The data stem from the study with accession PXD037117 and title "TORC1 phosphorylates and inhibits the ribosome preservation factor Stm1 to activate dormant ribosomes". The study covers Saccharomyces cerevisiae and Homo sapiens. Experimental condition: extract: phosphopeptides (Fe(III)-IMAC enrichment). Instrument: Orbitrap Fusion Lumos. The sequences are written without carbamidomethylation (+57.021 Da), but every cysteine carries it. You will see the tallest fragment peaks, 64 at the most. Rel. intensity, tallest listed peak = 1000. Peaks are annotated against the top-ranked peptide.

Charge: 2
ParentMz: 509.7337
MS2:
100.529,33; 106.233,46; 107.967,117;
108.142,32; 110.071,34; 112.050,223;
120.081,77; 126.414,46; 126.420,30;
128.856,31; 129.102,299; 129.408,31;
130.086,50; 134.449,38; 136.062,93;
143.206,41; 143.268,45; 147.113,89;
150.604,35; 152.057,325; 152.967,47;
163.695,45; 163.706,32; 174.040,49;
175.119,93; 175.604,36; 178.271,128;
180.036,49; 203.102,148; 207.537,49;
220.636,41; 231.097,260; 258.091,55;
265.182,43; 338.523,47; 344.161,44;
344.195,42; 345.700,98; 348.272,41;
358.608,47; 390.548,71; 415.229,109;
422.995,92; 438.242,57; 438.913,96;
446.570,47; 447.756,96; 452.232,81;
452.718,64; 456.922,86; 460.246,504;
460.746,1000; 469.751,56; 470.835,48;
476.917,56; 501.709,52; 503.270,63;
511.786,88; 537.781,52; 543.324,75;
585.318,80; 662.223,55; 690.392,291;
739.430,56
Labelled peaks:
  147.113 y1+ +K
  231.097 b2+ +TE
  129.102 y1-H2O+
  130.086 y1-NH3+
  344.195 y4-H3PO4+
  415.229 y5-H3PO4+
  543.324 y6-H3PO4+
  690.392 y7-H3PO4+
  345.700 y7-H3PO4++
  203.102 a2+
  460.746 precursor-H3PO4++
  120.081 F immonium
Sequences that fit:
1) TEFKAGS(ph)AK	high, 99%
Formula: C41H68N11O17P; Explained intensity: 40%; Order taken from the database: T1-E2, F3-A8